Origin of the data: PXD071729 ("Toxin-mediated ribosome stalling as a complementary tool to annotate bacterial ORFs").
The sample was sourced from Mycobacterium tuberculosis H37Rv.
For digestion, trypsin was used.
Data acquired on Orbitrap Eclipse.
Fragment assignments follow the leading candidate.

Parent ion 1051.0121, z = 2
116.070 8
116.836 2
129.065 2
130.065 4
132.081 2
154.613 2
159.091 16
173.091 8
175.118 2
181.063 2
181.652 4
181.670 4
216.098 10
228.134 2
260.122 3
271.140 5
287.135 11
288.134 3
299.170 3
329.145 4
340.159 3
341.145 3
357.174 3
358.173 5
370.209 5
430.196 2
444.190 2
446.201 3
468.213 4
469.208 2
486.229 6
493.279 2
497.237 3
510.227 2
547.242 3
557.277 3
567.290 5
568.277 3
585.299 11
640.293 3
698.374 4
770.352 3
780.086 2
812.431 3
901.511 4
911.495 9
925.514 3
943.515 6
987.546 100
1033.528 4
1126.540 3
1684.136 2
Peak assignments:
y1 +P	116.070
y2 +G	173.091
y3 +S	260.122
y4 +W	446.201
y5 +T	547.242
b2 +SQ	216.098
b3 +A	287.135
b4 +A	358.173
b5 +Q	486.229
b6 +V	585.299
b7 +I	698.374
b8 +N	812.431
b9 +V	911.495
b4-H2O	340.159
b4-NH3	341.145
b5-H2O	468.213
b5-NH3	469.208
b6-H2O	567.290
b6-NH3	568.277
int QAA	271.140
int AQV	299.170
int AEQ	329.145
int QLD	357.174
int AAQV	370.209
W immonium	159.091
Assignment: SQAAQVINVAEQLDSTWSGP
Confidence: near certain
Mods: none
Precursor error: -1.3 ppm
Intensity explained: 44%
Cleavages seen: 13 of 19
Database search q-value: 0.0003
From protein: Conserved protein (Rv1780, O53931)
Position in protein: 168-187
Taxon: Mycobacterium tuberculosis
Order not fixed by the main ion series: S1-Q2, A10-S15